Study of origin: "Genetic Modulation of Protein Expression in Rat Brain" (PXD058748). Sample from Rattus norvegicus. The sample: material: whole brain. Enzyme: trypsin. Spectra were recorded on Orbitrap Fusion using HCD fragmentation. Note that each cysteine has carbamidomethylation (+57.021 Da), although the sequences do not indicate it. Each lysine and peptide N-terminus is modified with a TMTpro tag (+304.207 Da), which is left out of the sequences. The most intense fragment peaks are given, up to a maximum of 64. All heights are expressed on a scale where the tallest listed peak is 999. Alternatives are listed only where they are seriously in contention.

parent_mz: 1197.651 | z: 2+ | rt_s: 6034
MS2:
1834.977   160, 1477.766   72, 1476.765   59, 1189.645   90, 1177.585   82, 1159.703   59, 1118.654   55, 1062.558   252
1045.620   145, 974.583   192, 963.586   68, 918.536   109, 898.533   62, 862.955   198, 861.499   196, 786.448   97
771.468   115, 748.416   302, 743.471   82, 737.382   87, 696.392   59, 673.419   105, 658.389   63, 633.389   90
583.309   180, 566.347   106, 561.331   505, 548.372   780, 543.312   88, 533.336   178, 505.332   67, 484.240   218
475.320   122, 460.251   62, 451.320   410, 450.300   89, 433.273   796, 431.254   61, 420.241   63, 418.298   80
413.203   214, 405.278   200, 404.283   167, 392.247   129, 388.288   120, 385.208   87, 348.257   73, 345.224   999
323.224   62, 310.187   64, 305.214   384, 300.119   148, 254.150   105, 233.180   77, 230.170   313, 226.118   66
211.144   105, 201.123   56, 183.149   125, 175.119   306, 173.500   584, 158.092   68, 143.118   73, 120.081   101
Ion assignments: y3 at 345.224, b1 at 433.273, b2 at 561.331, intact tag at 305.214, y1 at 175.119, y9 at 1062.558, a1 at 405.278, a2 at 533.336, b4 at 771.468, b5 at 918.536, immonium F at 120.081, y7 at 786.448, internal VDGI at 385.208, a4 at 743.471, y10 at 1177.585, y13 iso1 at 1477.766, y1-NH3 at 158.092, b3 at 658.389, y4 at 460.251, y13 at 1476.765, b7 at 1118.654
Ranking:
1. QQPLFSLVDFEQVVDGIR 99%
Elemental formula: C103[13C]7H173N25[15N]2O32 | Theoretical neutral mass: 2393.2916 Da